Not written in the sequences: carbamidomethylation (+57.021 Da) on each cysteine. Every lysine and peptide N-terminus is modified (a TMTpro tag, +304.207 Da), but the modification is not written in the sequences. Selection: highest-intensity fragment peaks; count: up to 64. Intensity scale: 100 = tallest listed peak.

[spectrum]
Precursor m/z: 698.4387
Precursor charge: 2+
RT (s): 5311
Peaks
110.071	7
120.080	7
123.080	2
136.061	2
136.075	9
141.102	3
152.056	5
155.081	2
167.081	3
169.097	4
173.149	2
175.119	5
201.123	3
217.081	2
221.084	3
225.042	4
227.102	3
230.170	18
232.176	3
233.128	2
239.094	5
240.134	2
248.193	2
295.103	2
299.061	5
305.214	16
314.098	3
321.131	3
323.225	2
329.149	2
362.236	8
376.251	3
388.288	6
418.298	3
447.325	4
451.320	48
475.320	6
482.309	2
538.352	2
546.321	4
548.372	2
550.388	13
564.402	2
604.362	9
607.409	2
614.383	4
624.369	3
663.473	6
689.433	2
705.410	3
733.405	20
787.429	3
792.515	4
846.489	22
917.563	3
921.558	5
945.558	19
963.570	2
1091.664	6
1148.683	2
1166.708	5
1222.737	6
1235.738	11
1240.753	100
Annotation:
451.320  y1 +K
550.388  y2 +V
663.473  y3 +L
792.515  y4 +E
921.558  y5 +E
362.236  b1 +G
475.320  b2 +L
604.362  b3 +E
733.405  b4 +E
846.489  b5 +L
945.558  b6 +V
447.325  a2
705.410  a4
917.563  a6
689.433  p-H2O(2+)
305.214  cleaved tag
Proposed sequence: GLEELVK
ID confidence: secure, 99%
PTMs: only the fixed ones
Chemical formula: C51[13C]14H112N10[15N]4O18
Calculated mass: 1394.8630 Da
Precursor error: -0.1 ppm
Cleavages seen: 6 of 6
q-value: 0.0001
From protein: Filamin-B (Flnb, Q80X90)
Taxon: Mus musculus
Order not fixed by the main ion series: none

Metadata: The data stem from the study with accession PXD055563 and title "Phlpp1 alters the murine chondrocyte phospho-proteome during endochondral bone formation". Sampled organism(s): Mus musculus. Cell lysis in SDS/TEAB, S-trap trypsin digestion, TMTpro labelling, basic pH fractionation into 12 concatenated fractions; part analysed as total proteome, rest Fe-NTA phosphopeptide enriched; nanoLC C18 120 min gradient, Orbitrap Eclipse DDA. Sample conditions: material: chondrocytes; extract: phosphopeptide enriched (Fe-NTA); fraction: 05. Proteolytic enzyme: trypsin.